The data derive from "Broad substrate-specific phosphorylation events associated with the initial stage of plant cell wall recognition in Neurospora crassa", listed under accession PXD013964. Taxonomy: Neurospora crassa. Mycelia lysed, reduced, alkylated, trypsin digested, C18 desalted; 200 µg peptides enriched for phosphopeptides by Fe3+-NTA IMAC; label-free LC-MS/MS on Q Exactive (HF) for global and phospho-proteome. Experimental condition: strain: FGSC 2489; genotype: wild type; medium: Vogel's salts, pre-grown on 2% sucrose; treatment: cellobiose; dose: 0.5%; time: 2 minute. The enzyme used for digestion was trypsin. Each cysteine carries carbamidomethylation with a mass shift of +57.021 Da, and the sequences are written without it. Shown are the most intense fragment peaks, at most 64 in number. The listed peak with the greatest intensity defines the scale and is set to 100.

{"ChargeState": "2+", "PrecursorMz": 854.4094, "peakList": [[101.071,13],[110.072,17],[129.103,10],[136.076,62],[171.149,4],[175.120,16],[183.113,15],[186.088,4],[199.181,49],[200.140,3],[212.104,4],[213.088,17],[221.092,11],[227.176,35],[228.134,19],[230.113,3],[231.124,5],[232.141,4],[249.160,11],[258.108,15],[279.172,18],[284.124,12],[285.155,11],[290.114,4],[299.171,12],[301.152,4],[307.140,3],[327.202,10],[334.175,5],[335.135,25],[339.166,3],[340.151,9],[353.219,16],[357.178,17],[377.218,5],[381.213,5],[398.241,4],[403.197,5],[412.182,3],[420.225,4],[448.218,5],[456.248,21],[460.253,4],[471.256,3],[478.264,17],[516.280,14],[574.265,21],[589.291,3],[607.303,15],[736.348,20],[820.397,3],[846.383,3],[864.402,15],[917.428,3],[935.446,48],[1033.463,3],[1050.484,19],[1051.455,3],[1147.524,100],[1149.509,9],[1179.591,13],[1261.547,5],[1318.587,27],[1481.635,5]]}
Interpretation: LLYGNPDAQEETTTR
ID confidence: 0.99
Formula: C72H114N20O28
Precursor mass error: -4.0 ppm
Matched intensity: 68%
Source protein: Salicylaldehyde dehydrogenase (NCU02056, Q7SDE2)
Organism: Neurospora crassa
Observed mass: 1706.804 Da
Order not shown by the fragments: none
Peak labels:
y10 1147.524
Y immonium 136.076
a2 199.181
y8 935.446
b2 227.176
y12 1318.587
YGN internal 335.135
y10²⁺ 574.265
y6 736.348
y9 1050.484
PD internal 213.088
y4 478.264
y1 175.120
y7 864.402
y5 607.303
QE internal 258.108
Q immonium 101.071
PDA internal 284.124
YG internal 221.092
y11 1261.547
y13 1481.635
LYGN internal 448.218
LYG internal 334.175
y3 377.218
y4-H2O 460.253
NP internal 212.104
y7-H2O 846.383
PDAQ internal 412.182
y8-H2O 917.428
y9-NH3 1033.463
y5-H2O 589.291
QE-CO internal 230.113